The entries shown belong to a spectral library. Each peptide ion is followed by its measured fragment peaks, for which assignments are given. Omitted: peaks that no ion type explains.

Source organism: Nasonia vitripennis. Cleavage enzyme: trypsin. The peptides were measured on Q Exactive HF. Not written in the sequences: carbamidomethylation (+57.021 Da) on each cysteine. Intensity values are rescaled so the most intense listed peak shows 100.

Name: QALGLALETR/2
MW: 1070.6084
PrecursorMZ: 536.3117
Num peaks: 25
84.045 9 immonium E-H2O
86.097 100 immonium L/I
101.071 10 a1+
171.112 7 int. LG
172.108 20 a2+
175.119 17 y1+
182.092 22 b2-H2O+
200.103 20 b2+
203.102 17 int. ET-CO
231.095 27 int. ET
242.149 20 int. ALG
276.167 27 y2+
296.160 22 b3-NH3+
313.186 11 b3+
344.181 9 int. LET
353.181 25 b4-NH3+
405.207 9 y3+
466.264 9 b5-NH3+
518.295 24 y4+
527.305 45 precursor-H2O++
589.329 51 y5+
702.414 16 y6+
759.433 60 y7+
872.518 39 y8+
943.549 7 y9+
Match probability: 99%